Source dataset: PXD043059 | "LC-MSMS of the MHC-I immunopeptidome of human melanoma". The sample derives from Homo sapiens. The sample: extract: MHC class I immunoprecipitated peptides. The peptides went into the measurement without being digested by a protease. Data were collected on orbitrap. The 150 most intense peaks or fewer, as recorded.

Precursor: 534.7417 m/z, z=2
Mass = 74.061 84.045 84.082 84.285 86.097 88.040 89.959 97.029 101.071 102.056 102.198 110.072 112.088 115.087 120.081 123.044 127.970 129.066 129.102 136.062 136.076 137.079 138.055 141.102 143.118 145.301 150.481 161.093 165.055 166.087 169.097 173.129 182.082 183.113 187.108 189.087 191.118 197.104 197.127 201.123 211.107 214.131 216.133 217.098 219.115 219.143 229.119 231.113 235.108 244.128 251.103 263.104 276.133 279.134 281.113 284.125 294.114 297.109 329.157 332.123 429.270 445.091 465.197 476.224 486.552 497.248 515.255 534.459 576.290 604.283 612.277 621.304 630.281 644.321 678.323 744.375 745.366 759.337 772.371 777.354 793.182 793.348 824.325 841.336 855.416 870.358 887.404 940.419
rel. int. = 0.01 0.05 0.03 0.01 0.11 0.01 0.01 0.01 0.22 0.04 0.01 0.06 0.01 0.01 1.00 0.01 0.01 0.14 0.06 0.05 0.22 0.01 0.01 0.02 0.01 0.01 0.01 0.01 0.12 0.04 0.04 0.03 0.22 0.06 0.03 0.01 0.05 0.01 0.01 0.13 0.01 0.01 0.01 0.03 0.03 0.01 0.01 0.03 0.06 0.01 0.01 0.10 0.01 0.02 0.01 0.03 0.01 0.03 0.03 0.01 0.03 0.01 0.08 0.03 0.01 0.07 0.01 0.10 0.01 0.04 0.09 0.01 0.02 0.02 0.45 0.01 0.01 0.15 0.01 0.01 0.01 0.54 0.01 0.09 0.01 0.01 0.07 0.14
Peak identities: imm. D (88.040) | a2 (101.071) | imm. R-NH3 (112.088) | imm. F (120.081) | b2 (129.066) | imm. Y (136.076) | imm. Y isotope (137.079) | PA-CO internal (141.102) | PA internal (169.097) | y1 (182.082) | AF-CO internal (191.118) | GR internal (214.131) | AF internal (219.115) | FD-CO internal (235.108) | FD internal (263.104) | b3 (276.133) | PAD internal (284.125) | y2 (297.109) | DGR internal (329.157) | y4 (465.197) | FDGR internal (476.224) | a6 (576.290) | b6 (604.283) | y5 (621.304) | y6 (678.323) | b8 (772.371) | y7 (793.348) | b9 (887.404) | y8 (940.419)
Peptide call: GAFDGRPADY
Probability correct: 0.99
PTMs: none | Molecular formula: C47H65N13O16 | Matched intensity: 67% | Cleavages seen: 7 of 9 | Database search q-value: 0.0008 | Protein match: Derlin-1 (DERL1, Q9BUN8) | Taxon: Homo sapiens | Order taken from the database: G1-A2, P7-A8